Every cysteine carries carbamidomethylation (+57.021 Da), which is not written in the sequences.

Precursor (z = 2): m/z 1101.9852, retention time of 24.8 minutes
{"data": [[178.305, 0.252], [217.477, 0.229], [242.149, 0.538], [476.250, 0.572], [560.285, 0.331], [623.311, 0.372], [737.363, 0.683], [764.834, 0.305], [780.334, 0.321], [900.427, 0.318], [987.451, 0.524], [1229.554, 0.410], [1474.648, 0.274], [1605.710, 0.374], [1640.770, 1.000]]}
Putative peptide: IQNNQMNMNQSYNFSQNK (very strong)
Elemental formula: C90H139N29O32S2
Monoisotopic mass: 2201.9582 Da
Share of listed intensity explained: 62%
Backbone bonds with an ion: 9 of 17
Fragment assignments: y4 476.250, y5 623.311, y6 737.363, y7 900.427, y8 987.451, y10 1229.554, y12 1474.648, y13 1605.710, b2 242.149

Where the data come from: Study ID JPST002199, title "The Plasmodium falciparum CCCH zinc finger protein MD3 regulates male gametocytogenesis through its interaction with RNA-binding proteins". Recorded for this sample: organism: Plasmodium falciparum. Digest: trypsin. Method used for fragmentation: HCD.